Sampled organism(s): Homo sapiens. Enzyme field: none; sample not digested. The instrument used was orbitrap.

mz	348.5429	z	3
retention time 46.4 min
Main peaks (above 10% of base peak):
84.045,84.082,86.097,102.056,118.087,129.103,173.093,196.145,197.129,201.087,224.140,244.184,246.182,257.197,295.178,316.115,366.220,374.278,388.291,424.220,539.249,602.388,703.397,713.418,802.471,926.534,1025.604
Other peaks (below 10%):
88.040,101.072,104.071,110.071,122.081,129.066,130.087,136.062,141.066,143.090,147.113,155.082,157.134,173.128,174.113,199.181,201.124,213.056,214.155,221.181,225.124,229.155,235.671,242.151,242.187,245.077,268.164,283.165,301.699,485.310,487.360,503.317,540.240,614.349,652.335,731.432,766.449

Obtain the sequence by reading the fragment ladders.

Precursor at m/z 348.5429 and 3+, hence neutral mass 1042.607 Da.

The y series is read from the C-terminus and starts from water plus a proton (19.018):
y1 118.087: +99.069 = V
y2 246.182: +128.095 = K
y3 374.278: +128.096 = K
y4 487.360: +113.082 = L/I
y5 602.388: +115.028 = D
y6 731.432: +129.044 = E
y7 802.471: +71.039 = A
Step from the last y ion to MH+: 241.14 = a gap (could be L/I + Q, in either order)

b ions, from the N-terminus, starting at a proton (1.007):
b2 242.151: +241.144 = a gap (could be L/I + Q, in either order)
b? 926.534: +684.383 = a stretch that the mass alone does not identify
The gap from the last b ion to the whole peptide (MH+, less water) is 99.07, which corresponds to V

From these steps alone: [241.144 Da]AEDLKKV. L is written for L/I.

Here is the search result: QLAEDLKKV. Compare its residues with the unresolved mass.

QL weighs 241.143, for the gap of 241.144.
Its calculated mass is 1042.602 Da, and the precursor gives 1042.607.

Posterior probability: 0.99
What each peak is:
- 86.097: imm. L/I
- 244.184: y4^2+
- 802.471: y7
- 713.418: y6-H2O
- 539.249: b5-H2O
- 84.045: imm. E-H2O
- 173.093: int AE-CO
- 246.182: y2
- 374.278: y3
- 84.082: imm. K-NH3
- 602.388: y5
- 926.534: b8
- 224.140: b2-H2O
- 316.115: int AED
- 201.087: int AE
- 102.056: imm. E
- 295.178: b3-H2O
- 257.197: int KK
- 366.220: y6^2+
- 118.087: y1
- 424.220: b4-H2O
- 242.187: int LK
- 301.699: y5^2+
- 214.155: a2
- 731.432: y6
- 101.072: a1
- 225.124: b2-NH3
- 487.360: y4
- 245.077: int ED
- 485.310: int DLKK
- 88.040: imm. D
- 235.671: y4-NH3^2+
- 652.335: b6-H2O
- 242.151: b2
- 229.155: y2-NH3